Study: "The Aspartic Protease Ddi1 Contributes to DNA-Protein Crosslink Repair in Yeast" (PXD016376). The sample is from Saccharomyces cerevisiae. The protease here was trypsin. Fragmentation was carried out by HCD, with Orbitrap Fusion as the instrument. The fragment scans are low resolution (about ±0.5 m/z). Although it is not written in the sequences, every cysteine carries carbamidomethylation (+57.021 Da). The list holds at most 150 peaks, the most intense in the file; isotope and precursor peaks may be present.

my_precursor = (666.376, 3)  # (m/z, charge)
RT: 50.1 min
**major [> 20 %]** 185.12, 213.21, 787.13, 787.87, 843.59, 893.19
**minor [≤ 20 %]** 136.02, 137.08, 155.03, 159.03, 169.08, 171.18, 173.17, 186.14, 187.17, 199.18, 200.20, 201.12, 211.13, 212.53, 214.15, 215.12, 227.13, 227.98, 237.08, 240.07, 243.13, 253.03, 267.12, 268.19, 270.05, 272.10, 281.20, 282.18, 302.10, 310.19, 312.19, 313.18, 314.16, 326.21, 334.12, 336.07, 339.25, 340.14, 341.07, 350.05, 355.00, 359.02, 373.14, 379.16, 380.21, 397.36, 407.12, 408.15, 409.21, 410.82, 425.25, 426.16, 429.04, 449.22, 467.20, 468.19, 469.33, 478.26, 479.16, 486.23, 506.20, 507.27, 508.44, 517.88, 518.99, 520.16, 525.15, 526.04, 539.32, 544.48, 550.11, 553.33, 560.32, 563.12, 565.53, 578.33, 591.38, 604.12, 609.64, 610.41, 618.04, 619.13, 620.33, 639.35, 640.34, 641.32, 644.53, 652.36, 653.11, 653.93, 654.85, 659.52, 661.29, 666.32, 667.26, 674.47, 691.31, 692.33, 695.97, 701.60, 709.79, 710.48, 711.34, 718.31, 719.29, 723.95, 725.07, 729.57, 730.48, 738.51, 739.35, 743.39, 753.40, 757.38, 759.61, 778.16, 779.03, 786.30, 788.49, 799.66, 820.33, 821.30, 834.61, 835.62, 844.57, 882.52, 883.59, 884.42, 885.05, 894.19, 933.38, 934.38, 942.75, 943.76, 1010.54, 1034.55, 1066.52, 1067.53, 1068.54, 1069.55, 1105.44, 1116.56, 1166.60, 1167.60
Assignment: IVVLPGDHVGQEITAEAIK[Label:13C(6)15N(2)]
Confidence: 99%
Formula: C83[13C]6H149N21[15N]2O28; Monoisotopic mass: 1996.1084 Da; Explained intensity: 56%; Backbone bonds with an ion: 15 of 18; Source protein: 3-isopropylmalate dehydrogenase (LEU2, P04173); Location: 7-25; Protein's organism: Saccharomyces cerevisiae; Order not shown by the fragments: G6-D7, H8-V9, G10-Q11
Peak labels: 155.03 y1, 268.19 y2, 339.25 y3, 468.19 y4, 539.32 y5, 640.34 y6, 753.40 y7, 882.52 y8, 1067.53 y10, 652.36 y12^2, 738.51 y14^2, 787.13 y15^2, 843.59 y16^2, 893.19 y17^2, 942.75 y18^2, 213.21 b2, 312.19 b3, 425.25 b4, 137.08 y1-18, 185.12 a2, 426.16 b4 M+1, 469.33 y4 M+1, 641.32 y6 M+1, 883.59 y8 M+1, 1068.54 y10 M+1